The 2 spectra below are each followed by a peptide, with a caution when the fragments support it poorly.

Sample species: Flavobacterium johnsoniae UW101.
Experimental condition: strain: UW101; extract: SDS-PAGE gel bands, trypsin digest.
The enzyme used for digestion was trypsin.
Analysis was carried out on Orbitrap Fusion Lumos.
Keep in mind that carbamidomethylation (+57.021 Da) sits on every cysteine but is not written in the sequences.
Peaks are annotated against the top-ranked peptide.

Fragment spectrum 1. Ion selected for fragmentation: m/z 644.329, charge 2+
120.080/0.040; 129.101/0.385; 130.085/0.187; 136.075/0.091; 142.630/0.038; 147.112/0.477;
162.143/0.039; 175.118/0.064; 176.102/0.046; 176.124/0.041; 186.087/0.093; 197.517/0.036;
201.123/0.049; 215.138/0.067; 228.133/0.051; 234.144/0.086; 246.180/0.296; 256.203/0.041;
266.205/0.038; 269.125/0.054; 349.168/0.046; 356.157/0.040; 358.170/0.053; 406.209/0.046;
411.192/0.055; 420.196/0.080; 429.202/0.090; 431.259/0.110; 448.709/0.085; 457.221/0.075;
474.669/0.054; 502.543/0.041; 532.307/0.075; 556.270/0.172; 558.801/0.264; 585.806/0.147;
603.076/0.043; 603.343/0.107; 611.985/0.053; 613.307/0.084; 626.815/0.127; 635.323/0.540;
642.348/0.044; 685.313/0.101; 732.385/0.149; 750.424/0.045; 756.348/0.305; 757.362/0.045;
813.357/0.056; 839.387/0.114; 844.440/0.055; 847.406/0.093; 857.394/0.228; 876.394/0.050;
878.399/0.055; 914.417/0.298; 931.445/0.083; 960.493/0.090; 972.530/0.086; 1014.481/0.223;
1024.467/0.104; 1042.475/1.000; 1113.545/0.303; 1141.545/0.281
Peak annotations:
129.101  y1-H2O
130.085  y1-NH3
147.112  y1
186.087  internal GQ
228.133  internal QV
246.180  y2
358.170  internal ATGQ
420.196  b7-H2O++
429.202  b7++
431.259  y4
448.709  b8-H2O++
532.307  y5
556.270  b4
558.801  y10++
603.343  y6
635.323  precursor-H2O++
685.313  b5
732.385  y7
756.348  b6
839.387  b7-H2O
847.406  y8
857.394  b7
914.417  b8
960.493  y9
1014.481  a9
1024.467  b9-H2O
1042.475  b9
1113.545  a10
1141.545  b10
Sequences that fit:
1. (+42.01)-ERLDEATGQVK 0.60
2. something else 0.40

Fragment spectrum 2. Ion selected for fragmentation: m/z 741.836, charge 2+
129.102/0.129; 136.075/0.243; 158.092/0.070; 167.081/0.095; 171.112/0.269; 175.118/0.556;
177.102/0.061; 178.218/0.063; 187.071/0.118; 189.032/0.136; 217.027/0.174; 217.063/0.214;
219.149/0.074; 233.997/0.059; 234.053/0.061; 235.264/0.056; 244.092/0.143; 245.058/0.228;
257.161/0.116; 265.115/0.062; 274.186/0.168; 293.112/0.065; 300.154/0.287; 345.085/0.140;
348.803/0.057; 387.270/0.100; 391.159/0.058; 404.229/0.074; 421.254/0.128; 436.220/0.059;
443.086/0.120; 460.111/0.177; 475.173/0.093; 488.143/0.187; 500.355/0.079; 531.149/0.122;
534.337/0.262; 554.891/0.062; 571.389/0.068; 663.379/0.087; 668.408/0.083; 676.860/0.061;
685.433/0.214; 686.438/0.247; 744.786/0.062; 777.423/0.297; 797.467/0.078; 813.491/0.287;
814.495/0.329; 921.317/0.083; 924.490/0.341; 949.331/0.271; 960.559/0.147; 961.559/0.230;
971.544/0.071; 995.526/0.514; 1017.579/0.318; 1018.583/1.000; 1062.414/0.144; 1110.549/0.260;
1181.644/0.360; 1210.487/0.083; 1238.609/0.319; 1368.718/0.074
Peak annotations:
158.092  y1-NH3
175.118  y1
217.063  a2
245.058  b2
257.161  y2-NH3
274.186  y2
391.159  internal FNE
404.229  y3-NH3
421.254  y3
488.143  b4
534.337  y4
663.379  y5
777.423  y6
924.490  y7
949.331  b8
995.526  y8
1062.414  b9
1110.549  y9
1238.609  y10
Sequences that fit:
1. M(+15.99)D(-18.01)QDAFNEIFVR 0.90
Cleavages seen: 10 of 11 | Protein match: Transporter, hydrophobe/amphiphile efflux-1 (HAE1) family (Fjoh_3227, A5FEW6)